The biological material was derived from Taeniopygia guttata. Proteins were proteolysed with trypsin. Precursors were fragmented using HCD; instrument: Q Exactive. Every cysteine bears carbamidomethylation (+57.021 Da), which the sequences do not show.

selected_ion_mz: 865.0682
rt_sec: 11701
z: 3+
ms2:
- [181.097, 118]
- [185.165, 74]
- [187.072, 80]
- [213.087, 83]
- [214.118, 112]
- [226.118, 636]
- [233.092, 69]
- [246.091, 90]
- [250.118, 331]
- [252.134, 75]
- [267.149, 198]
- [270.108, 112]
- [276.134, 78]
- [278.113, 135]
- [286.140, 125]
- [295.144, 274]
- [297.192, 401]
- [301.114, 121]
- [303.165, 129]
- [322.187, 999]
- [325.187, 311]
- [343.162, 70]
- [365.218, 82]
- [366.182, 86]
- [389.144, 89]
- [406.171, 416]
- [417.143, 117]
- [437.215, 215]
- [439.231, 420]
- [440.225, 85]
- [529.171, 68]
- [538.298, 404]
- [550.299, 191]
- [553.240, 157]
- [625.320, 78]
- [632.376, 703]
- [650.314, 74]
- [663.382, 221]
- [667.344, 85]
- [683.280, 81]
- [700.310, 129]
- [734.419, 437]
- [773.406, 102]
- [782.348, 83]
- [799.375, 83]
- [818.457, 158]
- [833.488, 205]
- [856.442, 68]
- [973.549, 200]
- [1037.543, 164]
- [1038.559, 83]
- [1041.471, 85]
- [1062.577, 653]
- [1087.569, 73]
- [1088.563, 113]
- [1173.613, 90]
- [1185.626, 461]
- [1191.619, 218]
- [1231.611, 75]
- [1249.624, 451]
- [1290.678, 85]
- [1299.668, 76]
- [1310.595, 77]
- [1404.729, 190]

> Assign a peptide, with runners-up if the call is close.
NYQFFVGENMNPDGM[Oxidation]VALLDFR
Probability correct: 0.99

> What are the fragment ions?
| m/z | ion |
|---|---|
| 250.118 | a2 |
| 270.108 | internal PDG |
| 278.113 | b2 |
| 286.140 | internal VGE |
| 301.114 | internal GEN |
| 322.187 | y2 |
| 389.144 | b3-17 |
| 406.171 | b3 |
| 417.143 | internal PDGM[Oxidation] |
| 437.215 | y3 |
| 550.299 | y4 |
| 553.240 | b4 |
| 625.320 | y11(2+) |
| 663.382 | y5 |
| 683.280 | b5-17 |
| 700.310 | b5 |
| 734.419 | y6 |
| 782.348 | b6-17 |
| 799.375 | b6 |
| 833.488 | y7 |
| 973.549 | y9-64 |
| 1037.543 | y9 |
| 1185.626 | y11-64 |
| 1231.611 | y11-18 |
| 1249.624 | y11 |
| 1299.668 | y12-64 |

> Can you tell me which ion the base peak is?
The m/z 322.187 peak is y2, meaning the last 2 residues (FR), charge 1+.

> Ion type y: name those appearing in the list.
y2, y3, y4, y5, y6, y7, y9 and y11.